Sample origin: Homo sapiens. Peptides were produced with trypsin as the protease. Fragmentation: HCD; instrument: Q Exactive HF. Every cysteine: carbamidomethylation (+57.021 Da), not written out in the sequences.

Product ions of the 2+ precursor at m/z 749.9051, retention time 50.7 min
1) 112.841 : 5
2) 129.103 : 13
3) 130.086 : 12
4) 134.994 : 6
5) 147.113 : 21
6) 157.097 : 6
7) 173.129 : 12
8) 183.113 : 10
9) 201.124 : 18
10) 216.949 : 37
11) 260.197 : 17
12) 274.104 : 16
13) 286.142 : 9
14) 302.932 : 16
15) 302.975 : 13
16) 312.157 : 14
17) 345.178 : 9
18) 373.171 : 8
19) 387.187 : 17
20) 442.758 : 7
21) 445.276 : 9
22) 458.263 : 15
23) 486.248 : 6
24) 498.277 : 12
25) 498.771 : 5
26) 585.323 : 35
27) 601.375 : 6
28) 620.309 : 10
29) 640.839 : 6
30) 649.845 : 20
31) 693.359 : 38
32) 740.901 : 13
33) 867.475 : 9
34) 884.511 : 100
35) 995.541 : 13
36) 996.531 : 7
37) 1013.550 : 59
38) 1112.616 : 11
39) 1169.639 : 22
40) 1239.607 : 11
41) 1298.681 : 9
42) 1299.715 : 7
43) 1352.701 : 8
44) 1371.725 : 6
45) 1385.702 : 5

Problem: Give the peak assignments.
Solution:
ion	m/z
y1	147.11
y2	260.20
y4	445.28
y5	601.38
y7	884.51
y7²⁺	442.76
y8	1013.55
y9	1112.62
y10	1169.64
y10²⁺	585.32
y11	1298.68
y11²⁺	649.85
y12	1385.70
y12²⁺	693.36
b2	201.12
b4	387.19
b5	486.25
b11	1239.61
b11²⁺	620.31
b12	1352.70
y1-H2O	129.10
y1-NH3	130.09
y7-NH3	867.48
y8-H2O	995.54
y8-NH3	996.53
y8-H2O²⁺	498.28
y8-NH3²⁺	498.77
y11-H2O²⁺	640.84
b2-H2O	183.11
b3-H2O	312.16
a2	173.13
a5	458.26
parent-H2O²⁺	740.90
GV internal	157.10
SEG internal	274.10
SEGV internal	373.17

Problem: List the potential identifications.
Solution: LSEGVEPWRGQLK, 99%

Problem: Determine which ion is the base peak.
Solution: Assignment for m/z 884.511: y7, i.e. the last 7 residues (PWRGQLK), charge 1+.